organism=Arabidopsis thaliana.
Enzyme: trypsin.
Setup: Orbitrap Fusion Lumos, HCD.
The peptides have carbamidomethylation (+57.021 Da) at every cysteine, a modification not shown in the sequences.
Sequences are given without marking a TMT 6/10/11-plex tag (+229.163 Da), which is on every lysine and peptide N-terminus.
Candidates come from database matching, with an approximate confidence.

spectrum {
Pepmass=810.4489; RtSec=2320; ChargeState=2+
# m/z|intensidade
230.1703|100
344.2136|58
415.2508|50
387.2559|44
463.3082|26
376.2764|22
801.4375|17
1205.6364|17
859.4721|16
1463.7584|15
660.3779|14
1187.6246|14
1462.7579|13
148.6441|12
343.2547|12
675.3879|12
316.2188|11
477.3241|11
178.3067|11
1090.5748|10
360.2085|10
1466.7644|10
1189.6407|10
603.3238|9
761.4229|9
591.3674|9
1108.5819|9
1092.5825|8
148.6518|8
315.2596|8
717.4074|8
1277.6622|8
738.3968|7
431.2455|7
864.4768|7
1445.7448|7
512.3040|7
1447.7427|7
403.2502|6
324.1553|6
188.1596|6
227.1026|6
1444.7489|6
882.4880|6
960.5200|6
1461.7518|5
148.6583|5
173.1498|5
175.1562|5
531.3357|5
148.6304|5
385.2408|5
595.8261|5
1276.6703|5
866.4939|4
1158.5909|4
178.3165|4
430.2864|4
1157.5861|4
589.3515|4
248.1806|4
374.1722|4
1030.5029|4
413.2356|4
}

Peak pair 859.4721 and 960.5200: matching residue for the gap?
Here the gap is 101.0479, a match for threonine (T) with its residue mass of 101.0477.

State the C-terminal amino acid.
K = lysine.

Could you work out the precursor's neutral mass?
1618.883 Da, where the mass equals 2 times (m/z − 1.00728).

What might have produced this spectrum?
- LSTETPSPDSK, 99%

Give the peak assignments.
y1 = 376.2764, y2 = 463.3082, y4 = 675.3879, y6 = 859.4721, y7 = 960.5200, b1 = 343.2547, b2 = 430.2864, b3 = 531.3357, b4 = 660.3779, b5 = 761.4229, b9 = 1157.5861, a1 = 315.2596, precursor-H2O(2+) = 801.4375, whole tag = 230.1703, b9 iso1 = 1158.5909

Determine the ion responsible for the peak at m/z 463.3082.
That's y2 at m/z 463.3082, in other words the last 2 residues (SK), charge 1+.

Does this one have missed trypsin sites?
None.

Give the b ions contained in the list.
b1, b2, b3, b4, b5 and b9.